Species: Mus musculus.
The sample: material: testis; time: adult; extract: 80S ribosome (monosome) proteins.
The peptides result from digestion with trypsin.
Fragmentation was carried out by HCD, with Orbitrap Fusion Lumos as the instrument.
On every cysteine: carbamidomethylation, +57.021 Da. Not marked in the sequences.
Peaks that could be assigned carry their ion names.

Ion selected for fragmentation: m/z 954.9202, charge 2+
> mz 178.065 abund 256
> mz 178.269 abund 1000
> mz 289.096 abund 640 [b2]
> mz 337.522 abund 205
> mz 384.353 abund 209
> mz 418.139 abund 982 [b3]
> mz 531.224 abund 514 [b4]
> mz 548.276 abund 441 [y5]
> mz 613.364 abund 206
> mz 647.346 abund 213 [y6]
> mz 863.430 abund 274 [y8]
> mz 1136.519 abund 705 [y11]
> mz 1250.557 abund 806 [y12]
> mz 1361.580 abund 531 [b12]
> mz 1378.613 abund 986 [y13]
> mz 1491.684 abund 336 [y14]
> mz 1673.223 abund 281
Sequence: CQEIQNGSESEVSASQR
ID confidence: very high
Chemical formula: C73H121N25O33S
Calculated mass: 1907.8279 Da
Share of listed intensity explained: 75%
Cleavages seen: 8 of 16
Protein: Protein SGT1 homolog (Sugt1, Q9CX34)
Protein positions: 122-138
Precursor neutral mass: 1907.826 Da
Stretches of unproven order: C1-Q2, G7-E9, S10-E11, S13-R17